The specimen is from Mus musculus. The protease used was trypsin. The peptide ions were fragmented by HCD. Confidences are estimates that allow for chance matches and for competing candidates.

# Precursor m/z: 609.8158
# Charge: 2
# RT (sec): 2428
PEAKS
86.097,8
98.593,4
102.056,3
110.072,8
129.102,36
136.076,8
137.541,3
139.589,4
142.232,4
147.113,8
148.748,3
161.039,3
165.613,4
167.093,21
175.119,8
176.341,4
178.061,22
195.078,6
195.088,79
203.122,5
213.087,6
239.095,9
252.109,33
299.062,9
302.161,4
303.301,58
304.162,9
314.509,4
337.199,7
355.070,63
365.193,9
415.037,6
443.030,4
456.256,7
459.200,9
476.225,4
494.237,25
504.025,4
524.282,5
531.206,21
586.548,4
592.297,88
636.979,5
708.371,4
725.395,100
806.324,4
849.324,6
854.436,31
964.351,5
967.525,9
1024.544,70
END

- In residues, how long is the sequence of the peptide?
  12 residues.

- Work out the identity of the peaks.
  86.097 → imm(L/I)
102.056 → imm(E)
110.072 → imm(H)
167.093 → a2
175.119 → y1
195.088 → b2
252.109 → b3
337.199 → a4
365.193 → b4
456.256 → y4
476.225 → b5-H2O
494.237 → b5
708.371 → y7-NH3
725.395 → y7
854.436 → y8
967.525 → y9
1024.544 → y10

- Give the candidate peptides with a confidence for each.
  GHGLEPTAPSPR (99%)

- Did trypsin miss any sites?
  None were missed.

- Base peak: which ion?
  The signal at m/z 725.395 is annotated y7: the last 7 residues (PTAPSPR), charge 1+.